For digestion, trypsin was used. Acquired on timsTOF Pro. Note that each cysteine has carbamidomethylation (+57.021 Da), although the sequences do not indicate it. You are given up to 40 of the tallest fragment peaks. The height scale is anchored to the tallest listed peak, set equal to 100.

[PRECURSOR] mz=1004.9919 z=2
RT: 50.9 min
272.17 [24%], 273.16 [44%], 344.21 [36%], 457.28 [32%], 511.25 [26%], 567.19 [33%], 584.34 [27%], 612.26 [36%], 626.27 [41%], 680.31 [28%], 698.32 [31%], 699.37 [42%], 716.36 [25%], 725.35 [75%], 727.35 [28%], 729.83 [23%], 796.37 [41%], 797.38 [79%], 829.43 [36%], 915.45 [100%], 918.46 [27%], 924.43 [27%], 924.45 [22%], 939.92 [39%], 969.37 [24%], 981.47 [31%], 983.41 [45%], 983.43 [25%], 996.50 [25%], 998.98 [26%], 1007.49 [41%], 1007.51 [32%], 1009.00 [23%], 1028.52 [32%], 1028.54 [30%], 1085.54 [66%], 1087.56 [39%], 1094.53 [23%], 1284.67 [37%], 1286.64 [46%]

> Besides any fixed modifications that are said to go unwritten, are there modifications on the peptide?
No, nothing to report.

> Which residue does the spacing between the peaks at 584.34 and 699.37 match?
The gap is 115.03, which matches aspartate (D), residue mass 115.03.

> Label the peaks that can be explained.
272.17 = y2, 584.34 = y5, 699.37 = y6, 915.45 = y8, 1028.54 = y9, 1085.54 = y10, 1284.67 = y12, 612.26 = b5, 725.35 = b6, 796.37 = b7, 924.45 = b8, 981.47 = b9, 1094.53 = b10, 996.50 = p-NH3 2+

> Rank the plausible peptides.
VADYYIAQGLSEDQLAPR (confidence 99%)

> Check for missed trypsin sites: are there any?
The peptide contains none.

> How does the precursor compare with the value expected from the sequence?
Against the calculated m/z of 1005.0024, the error is -10.4 ppm.

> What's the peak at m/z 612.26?
Ion b5 is the peak at m/z 612.26: the first 5 residues (VADYY), charge 1+.

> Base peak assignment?
The signal at m/z 915.45 is annotated y8: the last 8 residues (SEDQLAPR), charge 1+.